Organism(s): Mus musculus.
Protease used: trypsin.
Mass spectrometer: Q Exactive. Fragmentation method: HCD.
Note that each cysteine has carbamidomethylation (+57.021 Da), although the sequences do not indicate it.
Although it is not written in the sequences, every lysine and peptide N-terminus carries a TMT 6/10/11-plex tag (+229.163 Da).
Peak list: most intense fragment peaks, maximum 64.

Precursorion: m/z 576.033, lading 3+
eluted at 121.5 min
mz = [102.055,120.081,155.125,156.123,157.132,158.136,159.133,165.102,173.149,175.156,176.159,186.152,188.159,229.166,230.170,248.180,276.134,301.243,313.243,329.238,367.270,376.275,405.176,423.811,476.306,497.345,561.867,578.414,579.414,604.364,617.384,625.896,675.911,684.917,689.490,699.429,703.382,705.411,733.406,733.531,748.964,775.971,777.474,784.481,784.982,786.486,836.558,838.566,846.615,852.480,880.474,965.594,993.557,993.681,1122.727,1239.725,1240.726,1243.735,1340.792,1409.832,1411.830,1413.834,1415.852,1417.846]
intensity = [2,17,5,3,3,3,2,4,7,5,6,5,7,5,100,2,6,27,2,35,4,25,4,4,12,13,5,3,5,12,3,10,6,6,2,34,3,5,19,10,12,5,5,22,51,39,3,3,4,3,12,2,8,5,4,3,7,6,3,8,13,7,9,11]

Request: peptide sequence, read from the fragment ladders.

Charge 3+ and m/z 576.033 put the neutral mass of the precursor at 1725.077 Da.

Starting from water plus a proton (19.018), the y series reads from the C-terminus:
y1 376.275: +357.257 = K(+229.16)
y2 733.531: +357.256 = K(+229.16)
y3 846.615: +113.084 = L/I
y4 993.681: +147.066 = F
y5 1122.727: +129.046 = E
Interval from the last y ion to the full peptide (MH+): 603.36 = an unresolved gap

Take a proton (1.007) as the start and read the b series from the N-terminus:
b1 329.238: +328.231 = V with the terminal +229.16
b2 476.306: +147.068 = F
b3 604.364: +128.058 = Q
b4 733.406: +129.042 = E
b5 880.474: +147.068 = F
b6 993.557: +113.083 = L/I
Remaining mass between the last b ion and MH+ - H2O: 714.52 = a mass that would fit K(+229.16) + K(+229.16)

The matching peptide is VFQEFIKK; 1725.080 Da is its calculated mass. Telling L from I takes more than these masses.

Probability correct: 99%
Annotation:
102.055 immonium E
120.081 immonium F
230.170 cleaved tag
301.243 a(1)
329.238 b(1)
367.270 y(2)++
376.275 y(1)
405.176 internal FQE
423.811 y(3)++
476.306 b(2)
497.345 y(4)++
561.867 y(5)++
604.364 b(3)
617.384 y(6)-NH3++
625.896 y(6)++
675.911 b(7)++
699.429 y(7)++
705.411 a(4)
733.406 b(4)
733.531 y(2)
846.615 y(3)
852.480 a(5)
880.474 b(5)
993.557 b(6)
993.681 y(4)
1122.727 y(5)